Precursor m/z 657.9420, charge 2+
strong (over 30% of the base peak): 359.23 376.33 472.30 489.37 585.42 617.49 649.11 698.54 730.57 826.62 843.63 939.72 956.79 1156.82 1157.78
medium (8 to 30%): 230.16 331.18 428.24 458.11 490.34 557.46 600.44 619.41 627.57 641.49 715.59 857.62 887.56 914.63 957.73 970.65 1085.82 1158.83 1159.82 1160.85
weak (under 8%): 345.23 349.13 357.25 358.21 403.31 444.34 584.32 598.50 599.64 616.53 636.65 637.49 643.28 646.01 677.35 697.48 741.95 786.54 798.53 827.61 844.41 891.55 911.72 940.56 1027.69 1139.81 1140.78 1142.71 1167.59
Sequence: (tmt)-ELLIQLK(tmt) 85%; something unlisted 15%
Formula: C56[13C]8H113N11[15N]2O15 | Measured neutral mass: 1313.869 Da | Residues whose order the peaks leave open: none
Peak assignments: 376.33 = y1 +K(tmt); 489.37 = y2 +L; 617.49 = y3 +Q; 730.57 = y4 +I; 843.63 = y5 +L; 956.79 = y6 +L; 359.23 = b1 +(tmt)-E; 472.30 = b2 +L; 585.42 = b3 +L; 698.54 = b4 +I; 826.62 = b5 +Q; 939.72 = b6 +L; 600.44 = y3-NH3; 331.18 = a1; 444.34 = a2; 557.46 = a3; 798.53 = a5; 911.72 = a6; 649.11 = precursor-H2O(2+); 490.34 = y2 M+1; 827.61 = b5 M+1; 940.56 = b6 M+1; 957.73 = y6 M+1

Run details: Species sampled: Homo sapiens. The sample: run type: fraction series; strain: Jurkat; material: cells; health: T-cell acute lymphoblastic leukemia cell line; time: 4 hours; tmt channels: vehicle (DMSO) x3, ALV1 1 µM, ALV2 1 µM; fraction: 12. Digestion: trypsin. Instrument: Orbitrap Fusion Lumos; fragmentation: CID. Fragment tolerance: 0.5 m/z.